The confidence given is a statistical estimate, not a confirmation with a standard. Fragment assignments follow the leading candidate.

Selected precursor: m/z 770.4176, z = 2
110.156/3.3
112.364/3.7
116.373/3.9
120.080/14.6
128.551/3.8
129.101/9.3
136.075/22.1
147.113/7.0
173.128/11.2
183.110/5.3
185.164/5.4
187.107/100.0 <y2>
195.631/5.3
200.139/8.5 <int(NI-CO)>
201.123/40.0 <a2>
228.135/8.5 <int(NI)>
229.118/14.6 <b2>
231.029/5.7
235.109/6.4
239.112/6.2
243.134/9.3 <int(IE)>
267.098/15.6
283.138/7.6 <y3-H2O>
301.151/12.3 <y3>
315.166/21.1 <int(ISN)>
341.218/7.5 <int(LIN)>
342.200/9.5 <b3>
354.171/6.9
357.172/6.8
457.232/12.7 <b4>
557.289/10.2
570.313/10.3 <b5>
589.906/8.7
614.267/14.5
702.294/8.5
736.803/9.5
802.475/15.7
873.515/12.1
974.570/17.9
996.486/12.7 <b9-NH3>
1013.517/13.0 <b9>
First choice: LDLDISNIELINPA (99%)
Mods: none
Precursor error: +0.9 ppm
Share of listed intensity explained: 55%
Bond coverage: 7 of 13
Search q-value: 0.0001
From protein: Phosphate acetyltransferase (pta, P65862)
Residues: 60-73
Species: Staphylococcus aureus
Neutral mass: 1538.821 Da
Peptide ends: one end was not made by the enzyme

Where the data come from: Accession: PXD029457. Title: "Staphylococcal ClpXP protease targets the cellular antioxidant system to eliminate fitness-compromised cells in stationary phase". Taxon: Staphylococcus aureus. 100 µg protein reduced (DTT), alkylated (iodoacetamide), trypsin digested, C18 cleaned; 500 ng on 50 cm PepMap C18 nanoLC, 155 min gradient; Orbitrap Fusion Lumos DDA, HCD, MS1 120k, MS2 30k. Proteolytic enzyme: trypsin. The experiment used Orbitrap Fusion Lumos as its mass spectrometer.